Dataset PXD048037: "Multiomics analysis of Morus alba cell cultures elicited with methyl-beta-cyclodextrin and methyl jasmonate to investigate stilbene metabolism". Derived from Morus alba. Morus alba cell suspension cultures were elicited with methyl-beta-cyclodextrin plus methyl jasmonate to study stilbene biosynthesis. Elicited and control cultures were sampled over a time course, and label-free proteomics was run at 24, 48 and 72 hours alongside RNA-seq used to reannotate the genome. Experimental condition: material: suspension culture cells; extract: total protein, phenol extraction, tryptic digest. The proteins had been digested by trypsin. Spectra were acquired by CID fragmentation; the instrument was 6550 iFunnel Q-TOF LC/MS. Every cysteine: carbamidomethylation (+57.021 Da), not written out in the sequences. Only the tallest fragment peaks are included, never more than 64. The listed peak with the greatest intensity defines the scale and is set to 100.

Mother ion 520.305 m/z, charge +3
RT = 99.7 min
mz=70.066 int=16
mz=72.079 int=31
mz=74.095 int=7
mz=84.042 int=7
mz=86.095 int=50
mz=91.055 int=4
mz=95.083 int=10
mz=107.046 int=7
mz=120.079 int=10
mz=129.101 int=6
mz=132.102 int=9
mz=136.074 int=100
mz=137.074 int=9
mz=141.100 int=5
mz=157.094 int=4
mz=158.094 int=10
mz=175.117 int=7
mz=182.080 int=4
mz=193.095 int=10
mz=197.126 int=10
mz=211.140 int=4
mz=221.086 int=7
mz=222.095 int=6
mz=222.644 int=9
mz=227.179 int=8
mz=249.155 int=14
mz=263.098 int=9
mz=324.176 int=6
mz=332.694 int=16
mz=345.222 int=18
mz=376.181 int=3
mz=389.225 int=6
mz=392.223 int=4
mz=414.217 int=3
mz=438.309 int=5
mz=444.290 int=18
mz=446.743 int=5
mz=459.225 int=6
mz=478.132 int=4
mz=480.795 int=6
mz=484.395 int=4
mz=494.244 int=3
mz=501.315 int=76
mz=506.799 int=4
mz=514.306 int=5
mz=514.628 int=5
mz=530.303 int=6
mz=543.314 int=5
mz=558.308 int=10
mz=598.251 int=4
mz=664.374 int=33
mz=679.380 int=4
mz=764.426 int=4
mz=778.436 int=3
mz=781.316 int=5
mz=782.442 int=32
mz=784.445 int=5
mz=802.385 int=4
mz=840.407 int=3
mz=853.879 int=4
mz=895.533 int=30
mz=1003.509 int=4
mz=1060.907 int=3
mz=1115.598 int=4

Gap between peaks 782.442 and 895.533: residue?
A residue mass of 113.084, that of leucine or isoleucine (L/I), matches the observed gap of 113.091.

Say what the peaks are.
y1 175.117; y3 345.222; y4 444.290; y5 501.315; y6 664.374; y6^2 332.694; y7^2 389.225; y8^2 446.743; b2 211.140; b7 782.442; b8 895.533; b10 1115.598; y1-17 158.094; y6-17^2 324.176; b7-18 764.426; parent-18^3 514.306; parent-17^3 514.628; PV internal 197.126; imm P 70.066; imm V 72.079; imm L/I 86.095; imm F 120.079; imm Y 136.074

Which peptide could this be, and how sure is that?
IPIPVFDLYGVGLR
Confidence in the match: 99%

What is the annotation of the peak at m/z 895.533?
m/z: 895.533 | Ion: b8 | Description: the first 8 residues (IPIPVFDL), charge 1+

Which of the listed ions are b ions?
b2, b7, b8 and b10.

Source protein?
5'-methylthioadenosine/S-adenosylhomocysteine nucleosidase 2 (L484_003229, W9R224, Morus notabilis), residues 142 to 155.